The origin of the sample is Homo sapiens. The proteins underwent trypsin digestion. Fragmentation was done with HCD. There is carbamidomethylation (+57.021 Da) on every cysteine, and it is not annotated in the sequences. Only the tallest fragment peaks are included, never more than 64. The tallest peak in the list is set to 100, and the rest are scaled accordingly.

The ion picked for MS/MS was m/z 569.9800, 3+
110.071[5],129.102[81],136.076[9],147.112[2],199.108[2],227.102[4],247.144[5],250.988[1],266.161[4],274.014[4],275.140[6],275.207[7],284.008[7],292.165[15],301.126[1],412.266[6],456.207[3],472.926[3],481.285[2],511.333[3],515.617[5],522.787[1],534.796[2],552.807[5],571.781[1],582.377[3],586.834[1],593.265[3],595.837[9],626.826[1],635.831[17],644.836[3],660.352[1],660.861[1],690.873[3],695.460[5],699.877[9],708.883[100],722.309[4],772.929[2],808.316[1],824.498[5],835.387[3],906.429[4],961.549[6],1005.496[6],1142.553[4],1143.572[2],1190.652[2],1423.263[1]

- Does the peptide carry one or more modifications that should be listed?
  No, none to report.

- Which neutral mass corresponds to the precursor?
  Neutral mass: 1706.918 Da; formula: (m/z − 1.00728) × 3.

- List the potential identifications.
  YKPETQHELAVHKK
Confidence in the match: almost certain

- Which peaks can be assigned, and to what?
  110.071 = imm(H); 129.102 = y1-H2O; 136.076 = imm(Y); 147.112 = y1; 199.108 = internal PE-CO; 227.102 = internal PE; 266.161 = internal HK; 275.140 = b2-NH3; 275.207 = y2; 292.165 = b2; 412.266 = y3; 456.207 = internal PETQ; 472.926 = y12^3; 481.285 = y8^2; 511.333 = y4; 582.377 = y5; 586.834 = y10-H2O^2; 593.265 = internal PETQH; 595.837 = y10^2; 660.352 = y11^2; 695.460 = y6; 699.877 = y12-H2O^2; 708.883 = y12^2; 722.309 = internal PETQHE; 772.929 = y13^2; 824.498 = y7; 961.549 = y8; 1190.652 = y10